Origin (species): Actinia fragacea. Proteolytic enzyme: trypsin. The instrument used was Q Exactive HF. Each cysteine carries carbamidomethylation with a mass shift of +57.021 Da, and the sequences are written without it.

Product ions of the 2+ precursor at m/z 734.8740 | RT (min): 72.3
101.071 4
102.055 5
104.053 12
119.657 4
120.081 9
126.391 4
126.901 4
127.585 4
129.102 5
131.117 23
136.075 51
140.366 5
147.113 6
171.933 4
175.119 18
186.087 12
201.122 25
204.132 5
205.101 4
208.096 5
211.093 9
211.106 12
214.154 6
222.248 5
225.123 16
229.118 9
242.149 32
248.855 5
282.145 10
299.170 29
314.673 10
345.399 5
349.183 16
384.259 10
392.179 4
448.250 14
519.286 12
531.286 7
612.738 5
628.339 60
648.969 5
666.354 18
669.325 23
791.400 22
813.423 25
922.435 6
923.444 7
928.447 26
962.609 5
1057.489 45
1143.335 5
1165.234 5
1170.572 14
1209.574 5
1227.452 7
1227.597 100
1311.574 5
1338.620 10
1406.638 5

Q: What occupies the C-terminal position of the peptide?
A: R, arginine.

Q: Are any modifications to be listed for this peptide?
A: No modifications to list.

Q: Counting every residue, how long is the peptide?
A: Residue count: 13.

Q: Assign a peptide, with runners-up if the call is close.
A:
1) IQGLEDFFAVSSR | 99%

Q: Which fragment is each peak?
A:
175.119  y1
349.183  y3
448.250  y4
519.286  y5
666.354  y6
813.423  y7
928.447  y8
1057.489  y9
1170.572  y10
1227.597  y11
242.149  b2
299.170  b3
1338.620  y12-17
669.325  y12-18^2
225.123  b2-17
282.145  b3-17
214.154  a2
186.087  int(QG)
101.071  immonium Q
102.055  immonium E
120.081  immonium F
Likely co-fragmented peptide: DLYANTVLSGGSTMYPGIADR (3+), giving b2 229.118, b3 392.179, y5 531.286, y6 628.339, y7 791.400, y8 922.435